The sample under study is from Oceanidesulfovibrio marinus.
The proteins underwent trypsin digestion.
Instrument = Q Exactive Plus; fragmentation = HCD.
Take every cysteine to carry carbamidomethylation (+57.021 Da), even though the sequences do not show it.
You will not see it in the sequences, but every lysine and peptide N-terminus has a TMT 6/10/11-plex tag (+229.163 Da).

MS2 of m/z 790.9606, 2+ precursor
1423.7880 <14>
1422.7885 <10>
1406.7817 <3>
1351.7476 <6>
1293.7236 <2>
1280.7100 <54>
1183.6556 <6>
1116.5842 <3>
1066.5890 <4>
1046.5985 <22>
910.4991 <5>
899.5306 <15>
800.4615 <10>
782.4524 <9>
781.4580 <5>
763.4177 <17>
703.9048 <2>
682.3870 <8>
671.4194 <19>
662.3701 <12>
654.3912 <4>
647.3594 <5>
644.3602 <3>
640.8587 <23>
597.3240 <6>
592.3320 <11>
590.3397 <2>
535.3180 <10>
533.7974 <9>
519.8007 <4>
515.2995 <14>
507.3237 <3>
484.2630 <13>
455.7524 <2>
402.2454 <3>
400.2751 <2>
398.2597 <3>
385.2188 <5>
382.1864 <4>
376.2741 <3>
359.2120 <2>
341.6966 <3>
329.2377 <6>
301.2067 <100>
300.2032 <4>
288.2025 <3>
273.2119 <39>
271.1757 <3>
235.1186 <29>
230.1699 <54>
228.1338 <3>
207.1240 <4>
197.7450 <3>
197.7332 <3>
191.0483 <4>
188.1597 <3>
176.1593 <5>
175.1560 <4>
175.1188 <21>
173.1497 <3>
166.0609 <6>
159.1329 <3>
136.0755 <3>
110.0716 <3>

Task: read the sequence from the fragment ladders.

A precursor at m/z 790.9606 with charge 2+ means a neutral mass of 1579.907 Da.

The y series goes from the C-terminus, and its starting value is water plus a proton (19.018):
y1 175.1188: +156.1010 = R
y2 288.2025: +113.0837 = L/I
y3 402.2454: +114.0429 = N
y? 671.4194: +269.1740 = a gap that may be L/I + R (this step gives no order)
y? 800.4615: +129.0421 = E
y? 899.5306: +99.0691 = V
y? 1046.5985: +147.0679 = F
y? 1183.6556: +137.0571 = H
y? 1280.7100: +97.0544 = P
Interval from the last y ion to the full peptide (MH+): 300.20 = A with the terminal +229.16

b-ion ladder, read starting at the N-terminus, from a single proton (1.007):
b1 301.2067: +300.1994 = A with the terminal +229.16
b2 398.2597: +97.0530 = P
b3 535.3180: +137.0583 = H
b4 682.3870: +147.0690 = F
b5 781.4580: +99.0710 = V
b6 910.4991: +129.0411 = E
b? 1066.5890: +156.0899 = a gap that may be R, or G + V (this step gives no order)
b? 1293.7236: +227.1346 = a gap that may be A + R, or L/I + N, or Q + V (this step gives no order)
What remains between the final b ion and the whole peptide (MH+, less water)? 269.18 = a gap that may be L/I + R (this step gives no order)

Joining the ladders at b 1066.5890 and y 402.2454: 113.09 = L/I

So far the sequence reads APHFVE[156.0899]LNLR, with masses in place of the unread parts. Any L could be I.

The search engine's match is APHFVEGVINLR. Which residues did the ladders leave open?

The gap of 156.0899 is GV, calculated 156.090.
Total: 1579.904 Da calculated, 1579.907 Da from the precursor.

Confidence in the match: 0.99
Fragment matches: 110.07 imm. H | 175.12 y1 | 207.12 internal PH-CO | 228.13 internal IN | 230.17 intact tag | 235.12 internal PH | 271.18 y2-NH3 | 273.21 a1 | 288.20 y2 | 301.21 b1 | 382.19 internal PHF | 385.22 y3-NH3 | 398.26 b2 | 402.25 y3 | 455.75 b6 2+ | 484.26 b7 2+ | 507.32 a3 | 533.80 b8 2+ | 535.32 b3 | 590.34 b9 2+ | 592.33 y10 2+ | 640.86 y11 2+ | 647.36 b10 2+ | 654.39 y6-NH3 | 671.42 y6 | 682.39 b4 | 703.90 b11 2+ | 781.46 b5 | 782.45 precursor-NH3 2+ | 800.46 y7 | 899.53 y8 | 910.50 b6 | 1046.60 y9 | 1066.59 b8 | 1183.66 y10 | 1280.71 y11 | 1293.72 b10